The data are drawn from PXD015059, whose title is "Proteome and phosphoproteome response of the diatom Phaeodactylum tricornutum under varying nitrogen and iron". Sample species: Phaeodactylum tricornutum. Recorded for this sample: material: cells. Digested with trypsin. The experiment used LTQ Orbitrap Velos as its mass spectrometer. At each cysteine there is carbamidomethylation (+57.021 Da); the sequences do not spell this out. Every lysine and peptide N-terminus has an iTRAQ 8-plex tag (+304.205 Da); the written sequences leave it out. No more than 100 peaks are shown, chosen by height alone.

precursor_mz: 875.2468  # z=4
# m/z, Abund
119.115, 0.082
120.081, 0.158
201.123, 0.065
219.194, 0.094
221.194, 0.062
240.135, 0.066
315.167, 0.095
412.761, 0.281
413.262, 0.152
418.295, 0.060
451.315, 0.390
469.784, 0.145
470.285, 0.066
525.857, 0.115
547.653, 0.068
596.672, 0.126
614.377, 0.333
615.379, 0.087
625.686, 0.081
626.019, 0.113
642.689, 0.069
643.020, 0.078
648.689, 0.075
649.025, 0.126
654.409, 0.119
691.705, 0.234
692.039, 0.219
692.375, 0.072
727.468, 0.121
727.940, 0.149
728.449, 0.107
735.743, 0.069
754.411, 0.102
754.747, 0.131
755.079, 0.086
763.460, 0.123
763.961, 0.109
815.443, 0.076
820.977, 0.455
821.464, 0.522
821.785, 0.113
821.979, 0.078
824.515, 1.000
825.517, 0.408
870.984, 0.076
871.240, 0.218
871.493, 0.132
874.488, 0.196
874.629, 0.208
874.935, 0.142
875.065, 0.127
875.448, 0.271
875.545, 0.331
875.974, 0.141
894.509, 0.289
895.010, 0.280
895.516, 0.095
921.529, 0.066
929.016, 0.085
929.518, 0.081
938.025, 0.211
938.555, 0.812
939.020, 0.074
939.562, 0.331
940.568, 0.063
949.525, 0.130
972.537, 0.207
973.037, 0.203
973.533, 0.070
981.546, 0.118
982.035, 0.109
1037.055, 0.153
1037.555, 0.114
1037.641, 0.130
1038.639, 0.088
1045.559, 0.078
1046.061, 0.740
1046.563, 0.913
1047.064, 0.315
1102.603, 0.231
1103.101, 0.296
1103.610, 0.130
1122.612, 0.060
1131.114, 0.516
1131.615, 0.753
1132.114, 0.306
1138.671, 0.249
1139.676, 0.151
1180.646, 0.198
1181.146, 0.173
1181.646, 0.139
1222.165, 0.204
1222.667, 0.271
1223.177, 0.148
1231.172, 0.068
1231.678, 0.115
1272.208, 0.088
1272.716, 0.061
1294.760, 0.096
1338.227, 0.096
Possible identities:
#1 IKTVGEAFADFSSELGVTVNPLYK - 99%
Modifications: only the fixed ones
Mass error: -0.1 ppm
Backbone bonds with an ion: 19 of 23
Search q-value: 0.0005
Protein: Uncharacterized protein (PHATRDRAFT_37959, B7G4J1)
Position in protein: 65-88
Measured neutral mass: 3496.958 Da
Peak identities:
m/z 824.515: y4
m/z 1046.563: b14++ M+1
m/z 938.555: y5
m/z 1131.615: b16++ M+1
m/z 1046.061: b14++
m/z 1131.114: b16++
m/z 820.977: b10++
m/z 825.517: y4 M+1
m/z 451.315: y1
m/z 614.377: y2
m/z 939.562: y5 M+1
m/z 1047.064: b14++ M+2
m/z 1132.114: b16++ M+2
m/z 1103.101: b15++ M+1
m/z 894.509: b11++
m/z 412.761: y4++
m/z 895.010: b11++ M+1
m/z 1222.667: b18-H2O++ M+1
m/z 1138.671: y7
m/z 1102.603: b15++
m/z 871.240: parent-NH3++++ M+1
m/z 938.025: b12++
m/z 972.537: b13-H2O++
m/z 1222.165: b18-H2O++
m/z 973.037: b13-H2O++ M+1
m/z 1180.646: b17++
m/z 1181.146: b17++ M+1
m/z 1037.055: b14-H2O++
m/z 413.262: y4++ M+1
m/z 1139.676: y7 M+1
m/z 727.940: b8++
m/z 1223.177: b18-H2O++ M+2
m/z 469.784: y5++
m/z 1181.646: b17++ M+2
m/z 871.493: parent-NH3++++ M+2
m/z 1103.610: b15++ M+2
m/z 1037.641: y6
m/z 763.460: b9++
m/z 727.468: y3
m/z 654.409: b7++
m/z 981.546: b13++
m/z 1231.678: b18++ M+1
m/z 525.857: b4++
m/z 1037.555: b14-H2O++ M+1
m/z 763.961: b9++ M+1
m/z 1294.760: y9
m/z 315.167: internal-TVN
m/z 895.516: b11++ M+2
m/z 1038.639: y6 M+1
m/z 615.379: y2 M+1
m/z 929.016: b12-H2O++
m/z 119.115: reporter
m/z 929.518: b12-H2O++ M+1
m/z 870.984: parent-NH3++++
m/z 973.533: b13-H2O++ M+2
m/z 1231.172: b18++
m/z 470.285: y5++ M+1
m/z 921.529: y5-NH3
m/z 201.123: internal-TV
m/z 940.568: y5 M+2
m/z 418.295: b1
m/z 1122.612: b16-NH3++